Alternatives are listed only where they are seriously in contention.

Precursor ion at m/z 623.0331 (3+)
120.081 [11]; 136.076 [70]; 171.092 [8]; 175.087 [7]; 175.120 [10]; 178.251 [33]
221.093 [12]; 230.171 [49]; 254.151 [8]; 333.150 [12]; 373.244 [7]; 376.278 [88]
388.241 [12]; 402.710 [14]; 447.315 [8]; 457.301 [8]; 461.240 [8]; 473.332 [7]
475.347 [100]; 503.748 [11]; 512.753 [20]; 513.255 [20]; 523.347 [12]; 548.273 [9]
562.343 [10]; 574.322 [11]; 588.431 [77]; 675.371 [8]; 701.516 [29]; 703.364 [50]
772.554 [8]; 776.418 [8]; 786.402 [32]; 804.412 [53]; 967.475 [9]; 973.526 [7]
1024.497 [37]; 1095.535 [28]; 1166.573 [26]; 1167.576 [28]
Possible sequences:
1. [TMT6plex]-ASWETYGAAILVK[TMT6plex] (0.99)
Mods: a TMT 6/10/11-plex tag on the N-terminus and a TMT 6/10/11-plex tag on K13
Theoretical neutral mass: 1866.0657 Da
Precursor mass error: +6.3 ppm
Bond coverage: 11 of 12
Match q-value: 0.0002
Protein's organism: Desulfitobacterium hafniense
Identified fragments: 376.278 = y1, 475.347 = y2, 588.431 = y3, 701.516 = y4, 772.554 = y5, 388.241 = b2, 574.322 = b3, 703.364 = b4, 804.412 = b5, 967.475 = b6, 1024.497 = b7, 1095.535 = b8, 1166.573 = b9, 786.402 = b5-H2O, 675.371 = a4, 776.418 = a5, 221.093 = int(YG), 136.076 = Y immonium, 230.171 = cleaved tag, 1167.576 = b9 iso1

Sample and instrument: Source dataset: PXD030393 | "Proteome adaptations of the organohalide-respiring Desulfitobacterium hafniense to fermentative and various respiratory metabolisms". The specimen is from Desulfitobacterium hafniense DCB-2. Sample details: strain: DCB-2; material: cells; extract: OFF-Gel peptide fraction; fraction: 07. The protease here was trypsin. The instrument was Orbitrap Fusion Lumos, and the fragmentation method was HCD.